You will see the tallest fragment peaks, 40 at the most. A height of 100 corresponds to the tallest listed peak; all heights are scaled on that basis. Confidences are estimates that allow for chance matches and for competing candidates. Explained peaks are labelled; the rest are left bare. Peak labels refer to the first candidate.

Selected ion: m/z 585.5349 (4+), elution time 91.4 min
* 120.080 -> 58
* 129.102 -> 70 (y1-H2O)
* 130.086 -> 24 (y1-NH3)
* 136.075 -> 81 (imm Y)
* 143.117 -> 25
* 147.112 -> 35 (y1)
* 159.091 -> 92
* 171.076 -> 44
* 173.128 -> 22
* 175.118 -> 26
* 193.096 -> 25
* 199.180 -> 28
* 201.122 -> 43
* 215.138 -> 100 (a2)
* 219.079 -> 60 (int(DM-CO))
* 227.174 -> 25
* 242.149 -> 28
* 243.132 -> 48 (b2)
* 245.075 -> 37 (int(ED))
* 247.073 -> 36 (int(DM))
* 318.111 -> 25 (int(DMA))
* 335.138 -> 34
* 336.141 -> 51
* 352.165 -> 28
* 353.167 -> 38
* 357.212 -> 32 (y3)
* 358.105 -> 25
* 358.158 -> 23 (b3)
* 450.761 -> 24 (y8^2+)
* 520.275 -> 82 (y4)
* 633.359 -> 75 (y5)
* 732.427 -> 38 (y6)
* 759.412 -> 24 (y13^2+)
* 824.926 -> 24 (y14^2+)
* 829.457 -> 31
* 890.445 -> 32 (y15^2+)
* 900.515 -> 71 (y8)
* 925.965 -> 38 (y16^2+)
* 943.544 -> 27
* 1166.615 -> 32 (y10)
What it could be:
1) IEDMAMMTHLHEPAVLYN[Ammonia-loss]LK [75%]
Precursor neutral mass: 2338.110 Da

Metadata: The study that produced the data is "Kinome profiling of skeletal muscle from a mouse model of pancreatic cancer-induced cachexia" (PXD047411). Source species: Mus musculus. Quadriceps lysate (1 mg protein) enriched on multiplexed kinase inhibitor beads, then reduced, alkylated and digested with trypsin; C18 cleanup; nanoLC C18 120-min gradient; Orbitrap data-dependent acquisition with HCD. Experimental condition: strain: C57BL/6J; material: quadriceps muscle; extract: multiplexed kinase inhibitor bead enrichment. Proteins were digested with trypsin. The instrument was Q Exactive HF, and the fragmentation method was HCD.